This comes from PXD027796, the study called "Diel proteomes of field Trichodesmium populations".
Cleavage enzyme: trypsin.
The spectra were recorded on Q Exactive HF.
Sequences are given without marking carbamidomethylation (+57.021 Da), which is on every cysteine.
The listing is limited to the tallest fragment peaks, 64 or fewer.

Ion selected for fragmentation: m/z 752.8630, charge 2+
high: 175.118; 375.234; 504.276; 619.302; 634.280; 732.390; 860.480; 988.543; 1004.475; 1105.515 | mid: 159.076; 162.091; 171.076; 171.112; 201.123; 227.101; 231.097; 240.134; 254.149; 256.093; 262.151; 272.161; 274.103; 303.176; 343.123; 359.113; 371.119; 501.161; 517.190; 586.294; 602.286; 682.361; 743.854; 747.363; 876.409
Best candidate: ASDNEQKLDELSR
Posterior probability: 99%
Molecular formula: C60H101N19O26 | Calculated monoisotopic mass: 1503.7165 Da | Mass error: -3.4 ppm | Backbone bonds with an ion: 10 of 12 | Residues the ladder does not order: A1-S2, N4-E5
Annotation: b2 = 159.076 | y1 = 175.118 | int LS = 201.123 | b3-H2O = 256.093 | y2 = 262.151 | b3 = 274.103 | b4-NH3 = 371.119 | y3 = 375.234 | y4 = 504.276 | b5 = 517.190 | y5 = 619.302 | y6 = 732.390 | p-H2O^2 = 743.854 | y7 = 860.480 | y8 = 988.543